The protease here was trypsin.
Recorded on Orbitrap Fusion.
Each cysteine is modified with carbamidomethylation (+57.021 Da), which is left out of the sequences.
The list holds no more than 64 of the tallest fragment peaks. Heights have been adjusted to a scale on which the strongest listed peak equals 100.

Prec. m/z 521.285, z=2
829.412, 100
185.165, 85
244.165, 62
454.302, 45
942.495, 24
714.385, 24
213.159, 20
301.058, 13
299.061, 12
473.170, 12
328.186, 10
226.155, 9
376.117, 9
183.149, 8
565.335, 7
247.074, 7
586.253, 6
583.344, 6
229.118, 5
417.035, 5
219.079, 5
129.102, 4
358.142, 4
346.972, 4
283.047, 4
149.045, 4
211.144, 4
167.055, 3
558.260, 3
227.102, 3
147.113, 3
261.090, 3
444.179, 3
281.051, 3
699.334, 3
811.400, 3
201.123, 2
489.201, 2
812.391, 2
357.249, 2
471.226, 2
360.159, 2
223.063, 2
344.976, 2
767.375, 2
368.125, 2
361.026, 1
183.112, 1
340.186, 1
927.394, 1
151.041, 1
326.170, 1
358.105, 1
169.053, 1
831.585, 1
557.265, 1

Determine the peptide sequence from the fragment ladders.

Precursor: m/z 521.285; charge: 2+; neutral mass: 1040.555 Da.

y ladder, read from the C-terminal end, beginning with water plus a proton (19.018):
y1 147.113: +128.095 = K
y2 244.165: +97.052 = P
y3 357.249: +113.084 = L/I
y4 454.302: +97.053 = P
y5 583.344: +129.042 = E
y6 714.385: +131.041 = M
y7 829.412: +115.027 = D
y8 942.495: +113.083 = L/I
Last y -> MH+ (whole peptide): 99.07 = V

The b series goes from the N-terminus, and its starting value is a proton (1.007):
b2 213.159: +212.152 = a gap, perhaps L/I + V
b3 328.186: +115.027 = D

It matches VLDMEPLPK, which is 1040.558 Da by calculation. These steps cannot tell L from I.

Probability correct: 99%
Fragment assignments: y_7 829.412 | a_2 185.165 | y_2 244.165 | y_4 454.302 | y_8 942.495 | y_6 714.385 | b_2 213.159 | internal-DMEP 473.170 | b_3 328.186 | y_2-H2O 226.155 | internal-DME 376.117 | internal-PL-CO 183.149 | y_5-H2O 565.335 | internal-DM 247.074 | y_5 583.344 | internal-LD 229.118 | internal-DM-CO 219.079 | y_1-H2O 129.102 | internal-MEP 358.142 | internal-PL 211.144 | internal-EP 227.102 | y_1 147.113 | internal-ME 261.090 | y_7-H2O 811.400 | internal-LD-CO 201.123 | internal-LDME 489.201 | y_7-NH3 812.391 | y_3 357.249 | internal-MEPL 471.226 | internal-LDM 360.159 | internal-EPL 340.186 | internal-DME-H2O 358.105